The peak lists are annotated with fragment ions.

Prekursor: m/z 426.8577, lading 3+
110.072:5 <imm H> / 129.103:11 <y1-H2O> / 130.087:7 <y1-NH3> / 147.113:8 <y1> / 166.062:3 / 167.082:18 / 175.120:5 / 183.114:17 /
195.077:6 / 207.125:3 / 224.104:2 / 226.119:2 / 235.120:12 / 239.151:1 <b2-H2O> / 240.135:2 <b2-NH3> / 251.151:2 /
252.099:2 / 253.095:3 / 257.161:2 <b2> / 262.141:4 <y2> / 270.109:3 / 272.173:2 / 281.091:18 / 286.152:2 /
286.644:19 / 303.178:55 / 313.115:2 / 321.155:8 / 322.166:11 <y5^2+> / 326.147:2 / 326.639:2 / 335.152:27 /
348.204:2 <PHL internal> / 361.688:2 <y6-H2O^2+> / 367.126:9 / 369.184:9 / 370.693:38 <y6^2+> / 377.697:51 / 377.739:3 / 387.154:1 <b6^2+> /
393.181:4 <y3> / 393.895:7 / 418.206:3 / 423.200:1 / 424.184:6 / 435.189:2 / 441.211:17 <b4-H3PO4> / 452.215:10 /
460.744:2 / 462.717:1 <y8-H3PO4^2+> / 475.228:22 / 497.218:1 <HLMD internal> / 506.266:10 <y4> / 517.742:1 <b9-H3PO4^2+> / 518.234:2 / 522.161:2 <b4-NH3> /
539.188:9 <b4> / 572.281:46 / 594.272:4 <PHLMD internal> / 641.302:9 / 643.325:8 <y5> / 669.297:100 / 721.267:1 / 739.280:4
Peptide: KQS[Phospho]DPHLMDK
P(correct): 0.99
Modified residues: phosphorylation on S3 | Formula: C50H84N15O20PS | Bonds covered: 7 of 9 | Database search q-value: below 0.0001 | Taxon: Homo sapiens | Measured neutral mass: 1277.551 Da

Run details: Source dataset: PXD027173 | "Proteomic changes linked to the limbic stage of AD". The sample was obtained from Homo sapiens. For digestion, trypsin was used. MS2 spectra: HCD, acquired on Q Exactive HF.